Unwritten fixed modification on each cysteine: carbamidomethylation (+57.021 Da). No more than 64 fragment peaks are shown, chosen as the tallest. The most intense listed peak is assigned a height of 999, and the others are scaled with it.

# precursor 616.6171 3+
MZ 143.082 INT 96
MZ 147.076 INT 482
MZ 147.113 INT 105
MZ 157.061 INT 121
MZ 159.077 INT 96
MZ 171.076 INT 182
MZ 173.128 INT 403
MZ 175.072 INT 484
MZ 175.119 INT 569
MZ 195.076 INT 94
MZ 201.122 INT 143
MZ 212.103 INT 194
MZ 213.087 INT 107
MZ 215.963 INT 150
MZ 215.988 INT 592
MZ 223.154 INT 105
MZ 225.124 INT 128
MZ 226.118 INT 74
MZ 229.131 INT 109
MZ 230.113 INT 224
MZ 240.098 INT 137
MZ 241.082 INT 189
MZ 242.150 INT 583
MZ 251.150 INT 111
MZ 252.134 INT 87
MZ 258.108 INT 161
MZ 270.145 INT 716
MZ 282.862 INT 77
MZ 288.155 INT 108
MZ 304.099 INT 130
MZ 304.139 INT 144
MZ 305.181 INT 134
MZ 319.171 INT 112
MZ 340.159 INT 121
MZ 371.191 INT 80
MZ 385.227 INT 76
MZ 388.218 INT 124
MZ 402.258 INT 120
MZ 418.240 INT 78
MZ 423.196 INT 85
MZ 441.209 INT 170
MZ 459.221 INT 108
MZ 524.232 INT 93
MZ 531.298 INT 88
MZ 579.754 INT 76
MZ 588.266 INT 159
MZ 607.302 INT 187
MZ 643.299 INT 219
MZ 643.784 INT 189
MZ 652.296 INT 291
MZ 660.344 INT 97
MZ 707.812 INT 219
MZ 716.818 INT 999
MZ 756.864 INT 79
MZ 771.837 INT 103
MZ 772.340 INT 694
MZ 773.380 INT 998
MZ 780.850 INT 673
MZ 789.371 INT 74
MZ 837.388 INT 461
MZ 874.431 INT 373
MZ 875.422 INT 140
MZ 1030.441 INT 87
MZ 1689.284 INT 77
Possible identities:
- SSLQEQQEEEEEARR, 99%
Modified residues: none; Monoisotopic mass: 1846.8293 Da; Error: +0.1 ppm; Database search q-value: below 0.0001; Neutral mass: 1846.829 Da; Residues whose order the peaks leave open: A13-R14
Annotation: y1 = 175.12, y3 = 402.26, y4 = 531.30, y5 = 660.34, y6 = 789.37, y8++ = 524.23, y9++ = 588.27, y10++ = 652.30, y11++ = 716.82, y12++ = 780.85, y13++ = 837.39, b2 = 175.07, b3 = 288.16, y3-NH3 = 385.23, y8-NH3 = 1030.44, y9-NH3++ = 579.75, y10-H2O++ = 643.30, y10-NH3++ = 643.78, y11-H2O++ = 707.81, y12-H2O++ = 771.84, y12-NH3++ = 772.34, b2-H2O = 157.06, b3-H2O = 270.15, a2 = 147.08, internal-SL-CO = 173.13, internal-SL = 201.12, internal-QE-CO = 230.11, internal-QE-H2O = 240.10, internal-LQ = 242.15, internal-QE = 258.11, internal-LQE = 371.19

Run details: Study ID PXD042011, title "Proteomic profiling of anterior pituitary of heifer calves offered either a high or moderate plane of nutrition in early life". This sample is of Bos taurus origin. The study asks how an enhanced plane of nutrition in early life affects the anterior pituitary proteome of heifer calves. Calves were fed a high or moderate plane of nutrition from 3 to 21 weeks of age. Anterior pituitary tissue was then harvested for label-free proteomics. The sample: material: anterior pituitary; time: 21 weeks of age. Proteins were subjected to digestion with trypsin. For these measurements the instrument was Q Exactive HF and fragmentation was done by HCD.